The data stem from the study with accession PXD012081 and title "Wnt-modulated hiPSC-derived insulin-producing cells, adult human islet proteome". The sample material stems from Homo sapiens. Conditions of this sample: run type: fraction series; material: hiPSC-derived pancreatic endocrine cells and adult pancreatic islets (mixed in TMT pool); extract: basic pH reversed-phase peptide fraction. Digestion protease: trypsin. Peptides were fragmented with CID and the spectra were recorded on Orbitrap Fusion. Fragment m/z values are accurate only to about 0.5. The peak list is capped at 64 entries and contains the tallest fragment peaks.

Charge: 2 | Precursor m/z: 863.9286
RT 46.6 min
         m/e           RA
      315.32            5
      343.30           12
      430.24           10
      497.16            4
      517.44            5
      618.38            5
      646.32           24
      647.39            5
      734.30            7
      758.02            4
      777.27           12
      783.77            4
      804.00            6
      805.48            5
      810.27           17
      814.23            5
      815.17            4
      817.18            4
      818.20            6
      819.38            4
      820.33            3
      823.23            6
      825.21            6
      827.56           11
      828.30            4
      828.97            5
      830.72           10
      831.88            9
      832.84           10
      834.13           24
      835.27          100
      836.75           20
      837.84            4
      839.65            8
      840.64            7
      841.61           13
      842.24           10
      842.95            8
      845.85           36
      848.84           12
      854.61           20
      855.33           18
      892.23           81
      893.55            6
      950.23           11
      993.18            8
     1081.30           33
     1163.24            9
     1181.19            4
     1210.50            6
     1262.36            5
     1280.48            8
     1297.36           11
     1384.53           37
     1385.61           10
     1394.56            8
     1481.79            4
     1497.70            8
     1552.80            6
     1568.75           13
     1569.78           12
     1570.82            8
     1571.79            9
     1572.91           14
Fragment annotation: 734.30 -> y7, 835.27 -> y8 +T, 950.23 -> y9 +N[Deamidated], 1081.30 -> y10 +M, 1210.50 -> y11 +E, 1297.36 -> y12 +S, 1384.53 -> y13 +S, 343.30 -> b1 +[TMT6plex]-L, 430.24 -> b2 +S, 646.32 -> b4 +SE, 777.27 -> b5 +M, 892.23 -> b6 +N[Deamidated], 993.18 -> b7 +T, 1280.48 -> b10 +STV, 1394.56 -> b11 +N, 1481.79 -> b12 +S, 1552.80 -> b13 +A, 817.18 -> y8-H2O, 818.20 -> y8-NH3, 1163.24 -> b9-H2O, 1262.36 -> b10-H2O, 618.38 -> a4, 854.61 -> p-H2O++, 819.38 -> y8-NH3 isotope, 1385.61 -> y13 isotope
ID: [TMT6plex]-LSSEMN[Deamidated]TSTVNSAR
Assignment confidence: 99%
Mods: a TMT 6/10/11-plex tag on the N-terminus and deamidation on N6; Chemical formula: C66[13C]4H120N19[15N]O28S; Calculated monoisotopic mass: 1725.8406 Da; Precursor mass error: +1.2 ppm; Intensity explained: 55%; Protein match: Lamin-B1 (LMNB1, P20700); Species: Homo sapiens; Observed mass: 1725.843 Da; Residues whose order the peaks leave open: S8-V10